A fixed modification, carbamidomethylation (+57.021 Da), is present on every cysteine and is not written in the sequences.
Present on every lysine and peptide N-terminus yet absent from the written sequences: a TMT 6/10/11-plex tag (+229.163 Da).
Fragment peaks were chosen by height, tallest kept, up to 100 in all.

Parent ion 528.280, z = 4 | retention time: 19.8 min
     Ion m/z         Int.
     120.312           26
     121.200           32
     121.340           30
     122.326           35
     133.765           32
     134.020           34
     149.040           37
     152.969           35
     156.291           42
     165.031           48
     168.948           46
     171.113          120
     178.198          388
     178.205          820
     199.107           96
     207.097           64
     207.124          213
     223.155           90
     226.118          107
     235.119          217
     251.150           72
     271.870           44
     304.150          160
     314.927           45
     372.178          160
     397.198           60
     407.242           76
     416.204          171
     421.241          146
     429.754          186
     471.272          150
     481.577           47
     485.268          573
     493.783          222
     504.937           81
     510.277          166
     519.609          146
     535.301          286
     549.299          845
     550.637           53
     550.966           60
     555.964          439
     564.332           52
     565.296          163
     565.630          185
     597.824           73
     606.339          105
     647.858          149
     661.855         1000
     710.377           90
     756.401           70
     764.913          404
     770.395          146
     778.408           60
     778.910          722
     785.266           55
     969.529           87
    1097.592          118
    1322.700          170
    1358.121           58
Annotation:
mz,ion
661.855,b9++
549.299,b7++
778.910,b11++
485.268,b6++
235.119,internal-PH
207.124,internal-PH-CO
565.630,b12+++ isotope
1322.700,b9
565.296,b12+++
304.150,y3
372.178,internal-PHH
519.609,b11+++
421.241,b5++
770.395,y7-H2O
171.113,internal-PT-CO
1097.592,b7
226.118,internal-QP
199.107,internal-PT
223.155,internal-HI-CO
710.377,b10++
969.529,b6
597.824,b8++
251.150,internal-HI
207.097,y2
ID: RPTEQQQPQPHHIPTS (confidence 99%)
PTMs: only the fixed ones | Molecular formula: C88[13C]4H145N28[15N]O28 | Monoisotopic mass: 2109.0918 Da | Share of listed intensity explained: 55% | Protein match: LIM and SH3 domain protein 1 (Lasp1, Q61792) | Residues the ladder does not order: R1-Q5, T15-S16

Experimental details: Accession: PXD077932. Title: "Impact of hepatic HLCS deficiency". The analysed material came from Mus musculus. Sample conditions: run type: fraction series; material: liver; genotype: Hlcs floxed; time: 24 h fasted; tmt mix: eGFP-injected control and iCre-injected Hlcs liver knockout; fraction: 9. Proteins were proteolysed with trypsin. Tandem mass spectra were obtained on Orbitrap Fusion Lumos by means of HCD fragmentation.